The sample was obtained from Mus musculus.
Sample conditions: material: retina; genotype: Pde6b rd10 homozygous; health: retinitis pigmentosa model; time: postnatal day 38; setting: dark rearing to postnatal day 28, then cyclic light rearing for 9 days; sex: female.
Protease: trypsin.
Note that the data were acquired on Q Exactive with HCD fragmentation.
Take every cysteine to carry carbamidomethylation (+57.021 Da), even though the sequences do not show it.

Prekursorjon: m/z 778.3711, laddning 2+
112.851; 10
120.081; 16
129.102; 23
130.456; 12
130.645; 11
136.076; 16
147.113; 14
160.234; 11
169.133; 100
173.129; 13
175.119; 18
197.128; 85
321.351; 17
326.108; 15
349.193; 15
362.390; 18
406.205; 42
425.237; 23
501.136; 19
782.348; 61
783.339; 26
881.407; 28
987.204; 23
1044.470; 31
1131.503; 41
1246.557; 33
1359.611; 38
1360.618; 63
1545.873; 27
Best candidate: PVLDSYVFNDGSSR (confidence 0.99)
Elemental formula: C68H102N18O24
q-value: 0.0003
Measured neutral mass: 1554.728 Da
Order not shown by the fragments: P1-V2, L3-D4, F8-D10, G11-S13
Fragment annotation:
175.119 y1
406.205 y4
782.348 y7
881.407 y8
1044.470 y9
1131.503 y10
1359.611 y12
197.128 b2
425.237 b4
169.133 a2
120.081 Imm-F
136.076 Imm-Y
1360.618 y12 isotope